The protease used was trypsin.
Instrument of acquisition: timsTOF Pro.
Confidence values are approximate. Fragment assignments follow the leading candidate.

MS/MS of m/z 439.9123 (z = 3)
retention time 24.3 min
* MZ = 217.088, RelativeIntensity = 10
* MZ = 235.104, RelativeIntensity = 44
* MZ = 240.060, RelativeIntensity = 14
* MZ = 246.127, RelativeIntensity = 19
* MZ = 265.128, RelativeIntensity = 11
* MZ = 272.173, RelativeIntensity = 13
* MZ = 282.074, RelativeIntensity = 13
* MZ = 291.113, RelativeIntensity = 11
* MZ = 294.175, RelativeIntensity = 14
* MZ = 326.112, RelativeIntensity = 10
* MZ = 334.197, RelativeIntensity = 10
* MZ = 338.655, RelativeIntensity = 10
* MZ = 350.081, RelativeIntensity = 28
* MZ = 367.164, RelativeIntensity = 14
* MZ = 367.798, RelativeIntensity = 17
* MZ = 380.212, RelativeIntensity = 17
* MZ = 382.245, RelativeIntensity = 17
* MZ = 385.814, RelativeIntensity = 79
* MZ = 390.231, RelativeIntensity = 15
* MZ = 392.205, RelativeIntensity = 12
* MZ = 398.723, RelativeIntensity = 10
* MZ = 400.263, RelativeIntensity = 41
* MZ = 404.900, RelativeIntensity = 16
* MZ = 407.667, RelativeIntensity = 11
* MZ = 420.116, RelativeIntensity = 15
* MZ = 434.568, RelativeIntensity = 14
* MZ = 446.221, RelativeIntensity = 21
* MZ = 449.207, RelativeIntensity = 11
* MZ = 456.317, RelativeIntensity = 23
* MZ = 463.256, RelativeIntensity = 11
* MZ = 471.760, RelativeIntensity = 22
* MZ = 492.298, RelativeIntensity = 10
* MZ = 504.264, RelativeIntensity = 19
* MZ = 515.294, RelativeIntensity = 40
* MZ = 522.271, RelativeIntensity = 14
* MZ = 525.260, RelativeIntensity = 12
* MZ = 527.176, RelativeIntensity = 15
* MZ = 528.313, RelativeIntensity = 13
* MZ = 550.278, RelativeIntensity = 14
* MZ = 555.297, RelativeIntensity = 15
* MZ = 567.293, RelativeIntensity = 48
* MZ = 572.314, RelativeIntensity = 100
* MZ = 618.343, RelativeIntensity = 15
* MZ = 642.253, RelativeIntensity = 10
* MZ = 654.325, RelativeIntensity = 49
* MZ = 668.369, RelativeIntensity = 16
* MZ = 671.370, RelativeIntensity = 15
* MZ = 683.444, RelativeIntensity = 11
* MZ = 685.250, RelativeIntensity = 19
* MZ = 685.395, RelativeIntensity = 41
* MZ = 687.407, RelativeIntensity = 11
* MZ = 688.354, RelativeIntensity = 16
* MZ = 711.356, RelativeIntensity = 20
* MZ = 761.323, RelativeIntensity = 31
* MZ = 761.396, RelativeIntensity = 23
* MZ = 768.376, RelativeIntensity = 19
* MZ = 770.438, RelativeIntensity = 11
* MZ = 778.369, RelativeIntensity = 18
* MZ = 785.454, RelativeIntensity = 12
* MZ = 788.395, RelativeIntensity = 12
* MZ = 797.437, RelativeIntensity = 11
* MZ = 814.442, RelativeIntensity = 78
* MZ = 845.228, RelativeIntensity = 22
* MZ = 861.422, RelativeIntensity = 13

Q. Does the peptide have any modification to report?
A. Modifications to report: none.

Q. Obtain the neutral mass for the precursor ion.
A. In daltons, 1316.715, from (m/z − 1.00728) × 3.

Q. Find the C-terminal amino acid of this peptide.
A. Arginine, symbol R.

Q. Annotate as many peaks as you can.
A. a2 at 235.104, y2 at 272.173, y6-H2O^2 at 334.197, y7-H2O^2 at 398.723, y3 at 400.263, y8-NH3^2 at 463.256, y4 at 515.294, y9^2 at 528.313, y5-NH3 at 555.297, y5 at 572.314, y6-NH3 at 668.369, y6 at 685.395, y7 at 814.442

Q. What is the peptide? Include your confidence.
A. DFIKEIGDKPR
Confidence in the match: firm, 99%
Alternative assignments: none

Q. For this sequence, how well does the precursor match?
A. With a calculated m/z of 439.9102, the error comes to +4.7 ppm.

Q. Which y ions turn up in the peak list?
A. y2, y3, y4, y5, y6, y7 and y9.

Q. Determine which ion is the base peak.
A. m/z 572.314 corresponds to y5, i.e. the last 5 residues (GDKPR), charge 1+.